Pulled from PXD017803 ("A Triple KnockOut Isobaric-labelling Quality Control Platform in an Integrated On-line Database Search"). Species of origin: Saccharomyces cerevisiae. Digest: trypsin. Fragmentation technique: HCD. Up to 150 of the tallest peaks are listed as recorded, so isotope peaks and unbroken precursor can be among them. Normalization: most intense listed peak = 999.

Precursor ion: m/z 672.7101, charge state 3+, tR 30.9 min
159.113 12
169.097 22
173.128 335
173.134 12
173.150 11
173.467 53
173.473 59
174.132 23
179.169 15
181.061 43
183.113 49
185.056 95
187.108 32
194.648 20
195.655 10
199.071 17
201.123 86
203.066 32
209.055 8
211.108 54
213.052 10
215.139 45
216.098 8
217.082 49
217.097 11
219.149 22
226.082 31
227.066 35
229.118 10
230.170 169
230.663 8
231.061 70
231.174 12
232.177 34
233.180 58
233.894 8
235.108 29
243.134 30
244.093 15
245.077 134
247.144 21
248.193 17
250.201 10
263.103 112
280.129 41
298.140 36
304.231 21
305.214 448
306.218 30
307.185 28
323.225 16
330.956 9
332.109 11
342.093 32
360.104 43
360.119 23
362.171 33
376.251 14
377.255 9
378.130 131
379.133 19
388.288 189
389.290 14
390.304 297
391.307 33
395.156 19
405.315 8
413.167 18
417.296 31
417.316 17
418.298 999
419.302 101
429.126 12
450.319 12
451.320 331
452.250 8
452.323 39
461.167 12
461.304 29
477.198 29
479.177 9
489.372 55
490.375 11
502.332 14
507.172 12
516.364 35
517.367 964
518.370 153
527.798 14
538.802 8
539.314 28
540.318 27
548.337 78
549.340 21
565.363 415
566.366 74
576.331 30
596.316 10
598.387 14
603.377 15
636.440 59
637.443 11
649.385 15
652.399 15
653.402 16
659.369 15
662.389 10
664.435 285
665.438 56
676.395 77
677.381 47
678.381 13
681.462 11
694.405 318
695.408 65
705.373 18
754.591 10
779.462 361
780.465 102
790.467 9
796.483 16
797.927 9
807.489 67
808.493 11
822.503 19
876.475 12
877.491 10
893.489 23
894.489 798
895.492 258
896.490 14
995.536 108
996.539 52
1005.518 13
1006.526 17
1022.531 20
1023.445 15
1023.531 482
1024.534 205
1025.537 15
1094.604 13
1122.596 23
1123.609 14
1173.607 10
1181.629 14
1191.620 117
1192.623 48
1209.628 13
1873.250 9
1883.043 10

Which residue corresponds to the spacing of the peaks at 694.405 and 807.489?
Gap 113.084: leucine or isoleucine (L/I), residue mass 113.084.

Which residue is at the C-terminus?
K (lysine).

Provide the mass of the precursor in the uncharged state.
2015.108 Da, obtained as 3 × (m/z − 1.00728).

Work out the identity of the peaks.
451.320 y1, 565.363 y2, 694.405 y3, 807.489 y4, 418.298 b1, 517.367 b2, 664.435 b3, 779.462 b4, 894.489 b5, 1023.531 b6, 1122.596 b7, 1209.628 b8, 548.337 y2-NH3, 676.395 y3-H2O, 677.381 y3-NH3, 790.467 y4-NH3, 877.491 y5-NH3, 876.475 b5-H2O, 1005.518 b6-H2O, 1191.620 b8-H2O, 390.304 a1, 489.372 a2, 636.440 a3, 995.536 a6, 1094.604 a7, 1181.629 a8, 159.113 internal VS-CO, 169.097 internal VS-H2O, 173.128 internal SI-CO, 183.113 internal SI-H2O, 187.108 internal VS, 201.123 internal SI, 203.066 internal DD-CO, 211.108 internal EV-H2O, 215.139 internal IE-CO, 216.098 internal EN-CO, 217.082 internal DE-CO, 219.149 internal VF-CO, 226.082 internal EN-H2O, 227.066 internal DE-H2O, 229.118 internal EV, 231.061 internal DD, 235.108 internal FD-CO, 243.134 internal IE, 244.093 internal EN, 245.077 internal DE, 247.144 internal VF, 263.103 internal FD, 342.093 internal DDE-H2O, 360.104 internal DDE, 362.171 internal VFD, 378.130 internal FDD, 477.198 internal VFDD, 507.172 internal FDDE, 305.214 cleaved tag, 306.218 cleaved tag 13C, 379.133 internal FDD 13C, 391.307 a1 13C, 419.302 b1 13C, 452.323 y1 13C, 490.375 a2 13C, 518.370 b2 13C, 549.340 y2-NH3 13C, 566.366 y2 13C, 637.443 a3 13C, 665.438 b3 13C, 678.381 y3-NH3 13C, 695.408 y3 13C, 780.465 b4 13C, 808.493 y4 13C, 895.492 b5 13C, 896.490 b5 13C2, 996.539 a6 13C, 1024.534 b6 13C, 1025.537 b6 13C2, 1123.609 b7 13C, 1192.623 b8-H2O 13C

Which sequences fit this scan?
{"[+304.2054]-IVFDDEVSIENK[+304.2054]": "99%"}

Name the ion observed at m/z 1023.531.
The ion observed at m/z 1023.531 is b6. It represents the first 6 residues (IVFDDE), charge 1+.